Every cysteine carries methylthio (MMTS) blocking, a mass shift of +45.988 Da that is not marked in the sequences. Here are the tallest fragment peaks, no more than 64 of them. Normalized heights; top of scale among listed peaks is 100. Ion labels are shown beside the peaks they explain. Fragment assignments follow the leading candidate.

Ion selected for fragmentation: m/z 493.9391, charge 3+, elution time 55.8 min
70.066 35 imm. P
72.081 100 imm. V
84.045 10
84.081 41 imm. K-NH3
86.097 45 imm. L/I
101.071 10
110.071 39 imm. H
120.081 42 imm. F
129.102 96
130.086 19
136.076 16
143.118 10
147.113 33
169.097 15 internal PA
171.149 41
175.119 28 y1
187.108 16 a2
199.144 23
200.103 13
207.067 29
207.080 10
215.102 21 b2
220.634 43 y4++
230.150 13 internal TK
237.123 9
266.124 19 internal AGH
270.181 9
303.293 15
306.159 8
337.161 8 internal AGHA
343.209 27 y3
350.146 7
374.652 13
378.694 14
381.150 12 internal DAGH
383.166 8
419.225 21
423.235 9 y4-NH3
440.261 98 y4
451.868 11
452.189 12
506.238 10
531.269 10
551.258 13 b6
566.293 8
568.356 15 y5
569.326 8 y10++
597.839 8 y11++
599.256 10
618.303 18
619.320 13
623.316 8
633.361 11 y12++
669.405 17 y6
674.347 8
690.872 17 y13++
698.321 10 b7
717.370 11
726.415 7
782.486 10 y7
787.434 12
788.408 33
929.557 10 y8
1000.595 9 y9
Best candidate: VDAGHAFLTKPPAR 99%
Modifications: none
Formula: C67H106N20O18
Calculated monoisotopic mass: 1478.7994 Da
Matched intensity: 56%
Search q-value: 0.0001
Protein: Nuclear receptor corepressor 2 (Ncor2, Q9WU42)
Residues: 1911-1924
Species: Mus musculus
Precursor neutral mass: 1478.795 Da
Residues whose order the peaks leave open: P12-A13

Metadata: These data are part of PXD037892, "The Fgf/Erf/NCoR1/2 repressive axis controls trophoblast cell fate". The sample was obtained from Mus musculus. Sample details: strain: TSGFP trophoblast stem cell line; material: trophoblast stem cells; genotype: Tbl1x-3xFlag overexpression; treatment: PD0325901; dose: 3 µM; extract: anti-FLAG co-immunoprecipitation of nuclear extract, on-bead digest; method: Q Exactive HF. Protease: trypsin. Fragmented using HCD.